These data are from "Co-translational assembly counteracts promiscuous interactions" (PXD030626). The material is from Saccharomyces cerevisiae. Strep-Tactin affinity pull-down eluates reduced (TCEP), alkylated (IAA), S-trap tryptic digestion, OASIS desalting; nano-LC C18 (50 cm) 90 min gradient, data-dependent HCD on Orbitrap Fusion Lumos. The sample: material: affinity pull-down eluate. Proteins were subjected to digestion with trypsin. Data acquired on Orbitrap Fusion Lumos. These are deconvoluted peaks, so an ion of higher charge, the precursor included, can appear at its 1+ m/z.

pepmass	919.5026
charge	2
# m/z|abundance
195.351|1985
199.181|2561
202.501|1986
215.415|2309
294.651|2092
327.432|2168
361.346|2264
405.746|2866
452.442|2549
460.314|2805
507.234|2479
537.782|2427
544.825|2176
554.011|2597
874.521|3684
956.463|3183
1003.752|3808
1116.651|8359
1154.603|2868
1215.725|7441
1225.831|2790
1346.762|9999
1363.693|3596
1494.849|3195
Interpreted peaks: 460.314 y4, 874.521 y8, 1116.651 y10 +EI, 1215.725 y11 +V, 1346.762 y12 +M
Best match: GVSTFMVEILETASILK, probability 0.90
Elemental formula: C83H140N18O26S
Monoisotopic mass: 1836.9907 Da
Explained intensity: 39%
Backbone bonds with an ion: 5 of 16
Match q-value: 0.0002
Measured neutral mass: 1836.991 Da
Residues the ladder does not order: G1-F5, E8-I9, L10-A13, S14-K17